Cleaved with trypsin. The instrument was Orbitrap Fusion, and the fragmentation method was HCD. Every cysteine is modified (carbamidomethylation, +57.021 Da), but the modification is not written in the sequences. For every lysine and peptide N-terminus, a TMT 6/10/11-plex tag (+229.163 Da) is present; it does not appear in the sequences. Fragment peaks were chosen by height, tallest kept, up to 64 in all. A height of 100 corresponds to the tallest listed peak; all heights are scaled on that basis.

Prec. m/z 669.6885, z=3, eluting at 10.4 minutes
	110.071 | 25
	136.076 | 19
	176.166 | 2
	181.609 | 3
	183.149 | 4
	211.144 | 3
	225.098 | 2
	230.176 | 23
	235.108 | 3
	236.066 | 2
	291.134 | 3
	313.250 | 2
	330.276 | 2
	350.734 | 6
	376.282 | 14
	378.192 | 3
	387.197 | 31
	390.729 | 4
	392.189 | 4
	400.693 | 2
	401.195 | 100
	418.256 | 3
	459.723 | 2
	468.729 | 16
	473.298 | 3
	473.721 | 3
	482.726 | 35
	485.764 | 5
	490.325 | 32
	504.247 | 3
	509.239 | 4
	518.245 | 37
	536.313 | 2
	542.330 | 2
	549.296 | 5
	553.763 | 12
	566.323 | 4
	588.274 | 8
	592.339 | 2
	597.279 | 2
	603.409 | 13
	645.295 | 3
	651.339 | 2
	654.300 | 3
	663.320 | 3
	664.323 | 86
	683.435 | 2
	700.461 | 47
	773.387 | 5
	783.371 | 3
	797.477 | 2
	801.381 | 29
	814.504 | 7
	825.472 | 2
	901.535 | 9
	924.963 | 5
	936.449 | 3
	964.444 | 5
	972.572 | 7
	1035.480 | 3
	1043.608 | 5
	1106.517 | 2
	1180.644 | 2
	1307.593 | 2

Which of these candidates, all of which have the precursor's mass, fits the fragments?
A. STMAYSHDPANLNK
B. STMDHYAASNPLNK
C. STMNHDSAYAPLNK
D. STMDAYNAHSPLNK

Answer: B (STMDHYAASNPLNK).

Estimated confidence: secure, 99%
Fragment matches: 401.195 = b5 2+ | 664.323 = b4 | 700.461 = y4 | 518.245 = b7 2+ | 482.726 = b6 2+ | 490.325 = y2 | 801.381 = b5 | 110.071 = H immonium | 136.076 = Y immonium | 376.282 = y1 | 603.409 = y3 | 553.763 = b8 2+ | 901.535 = y6 | 588.274 = b9-H2O 2+ | 814.504 = y5 | 972.572 = y7 | 350.734 = y4 2+ | 549.296 = b3 | 1043.608 = y8 | 773.387 = a5 | 964.444 = b6 | 183.149 = int(PL-CO) | 392.189 = b5-H2O 2+ | 509.239 = b7-H2O 2+ | 1035.480 = b7 | 473.721 = b6-H2O 2+ | 473.298 = y2-NH3 | 645.295 = b10-H2O 2+ | 418.256 = b2 | 654.300 = b10 2+ | 235.108 = int(YA) | 783.371 = b5-H2O | 936.449 = a6 | 211.144 = int(PL) | 597.279 = b9 2+ | 1106.517 = b8 | 797.477 = y5-NH3 | 683.435 = y4-NH3 | 1307.593 = b10